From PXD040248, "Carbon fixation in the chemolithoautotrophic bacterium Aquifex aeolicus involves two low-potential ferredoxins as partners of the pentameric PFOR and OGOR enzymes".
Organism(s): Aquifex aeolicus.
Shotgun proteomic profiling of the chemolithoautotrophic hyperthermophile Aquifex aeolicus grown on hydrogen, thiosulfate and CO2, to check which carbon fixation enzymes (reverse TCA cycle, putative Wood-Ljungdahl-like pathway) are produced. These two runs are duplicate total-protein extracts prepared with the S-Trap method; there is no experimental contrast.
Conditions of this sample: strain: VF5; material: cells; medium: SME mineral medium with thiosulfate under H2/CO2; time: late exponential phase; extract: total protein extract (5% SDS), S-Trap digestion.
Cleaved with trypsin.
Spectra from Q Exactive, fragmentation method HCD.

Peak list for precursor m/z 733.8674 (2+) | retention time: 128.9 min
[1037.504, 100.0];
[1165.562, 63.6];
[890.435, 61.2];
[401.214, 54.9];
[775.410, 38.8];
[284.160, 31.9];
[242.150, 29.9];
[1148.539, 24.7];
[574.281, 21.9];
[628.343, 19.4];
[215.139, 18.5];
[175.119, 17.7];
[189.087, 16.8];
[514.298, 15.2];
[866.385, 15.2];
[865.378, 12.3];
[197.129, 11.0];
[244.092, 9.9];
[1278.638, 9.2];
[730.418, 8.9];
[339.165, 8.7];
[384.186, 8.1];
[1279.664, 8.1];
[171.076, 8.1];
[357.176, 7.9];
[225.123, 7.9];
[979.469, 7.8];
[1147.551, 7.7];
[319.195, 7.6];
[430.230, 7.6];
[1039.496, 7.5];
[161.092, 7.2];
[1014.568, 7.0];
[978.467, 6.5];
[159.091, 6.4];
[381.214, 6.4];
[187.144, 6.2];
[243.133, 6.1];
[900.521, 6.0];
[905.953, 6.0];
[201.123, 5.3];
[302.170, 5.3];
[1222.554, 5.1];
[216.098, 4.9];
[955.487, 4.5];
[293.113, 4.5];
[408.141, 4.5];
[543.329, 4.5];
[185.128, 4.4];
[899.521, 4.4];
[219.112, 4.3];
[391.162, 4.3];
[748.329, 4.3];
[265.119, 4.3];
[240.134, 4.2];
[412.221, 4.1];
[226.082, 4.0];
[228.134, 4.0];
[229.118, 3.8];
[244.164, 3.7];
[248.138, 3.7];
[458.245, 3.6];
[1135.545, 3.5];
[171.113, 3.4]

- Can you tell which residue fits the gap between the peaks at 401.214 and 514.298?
  A gap of 113.084 fits leucine or isoleucine (L/I), residue mass 113.084.

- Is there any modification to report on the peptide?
  No modifications to list.

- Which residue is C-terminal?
  Residue: arginine (R).

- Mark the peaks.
  175.119: y1; 401.214: y3; 514.298: y4; 628.343: y5; 775.410: y6; 890.435: y7; 1037.504: y8; 1165.562: y9; 1278.638: y10; 189.087: b2; 302.170: b3; 430.230: b4; 384.186: y3-NH3; 1147.551: y9-H2O; 1148.539: y9-NH3; 574.281: y9-H2O^2+; 171.076: b2-H2O; 284.160: b3-H2O; 412.221: b4-H2O; 161.092: a2; 187.144: TI-CO internal; 197.129: TI-H2O internal; 215.139: TI internal; 228.134: NL internal; 242.150: IQ internal; 391.162: QFD internal

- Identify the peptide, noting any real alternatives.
  * STIQFDFNLPER | near certain

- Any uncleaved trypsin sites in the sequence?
  None present.